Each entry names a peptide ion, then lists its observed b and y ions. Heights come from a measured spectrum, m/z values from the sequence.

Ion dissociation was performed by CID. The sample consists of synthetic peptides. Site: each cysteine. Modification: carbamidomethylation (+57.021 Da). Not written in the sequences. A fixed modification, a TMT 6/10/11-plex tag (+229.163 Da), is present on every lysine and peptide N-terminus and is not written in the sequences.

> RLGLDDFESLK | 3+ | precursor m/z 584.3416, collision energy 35
967.530/120 [y6]
899.515/20 [b6]
852.503/250 [y5]
784.488/10 [b5]
705.434/80 [y4]
688.375/30 [b10 2+]
631.833/50 [b9 2+]
588.317/50 [b8 2+]
576.392/160 [y3]
556.377/20 [b3]
523.795/50 [b7 2+]
489.360/80 [y2]
450.261/999 [b6 2+]
392.748/519 [b5 2+]
376.276/150 [y1]
335.234/10 [b4 2+]

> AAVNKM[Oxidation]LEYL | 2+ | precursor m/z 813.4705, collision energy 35
1331.776/10 [b8]
1325.734/60 [y9]
1254.697/40 [y8]
1155.628/90 [y7]
1089.649/10 [b6]
1041.585/40 [y6]
942.614/40 [b5]
747.923/619 [b9 2+]
684.327/10 [y5]
666.391/999 [b8 2+]
601.870/160 [b7 2+]
585.356/60 [b4]
545.328/110 [b6 2+]
471.313/200 [b3]
372.244/100 [b2]
301.207/120 [b1]

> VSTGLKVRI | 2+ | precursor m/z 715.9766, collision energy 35
1143.750/70 [b7]
1102.715/739 [y8]
1044.682/70 [b6]
1015.683/170 [y7]
914.635/250 [y6]
857.613/50 [y5]
744.529/60 [y4]
687.424/180 [b5]
650.429/999 [b8 2+]
574.340/80 [b4]
572.379/160 [b7 2+]
551.861/70 [y8 2+]
522.845/90 [b6 2+]
517.318/90 [b3]
508.345/60 [y7 2+]
457.821/20 [y6 2+]
416.271/110 [b2]
387.271/50 [y3]
329.239/320 [b1]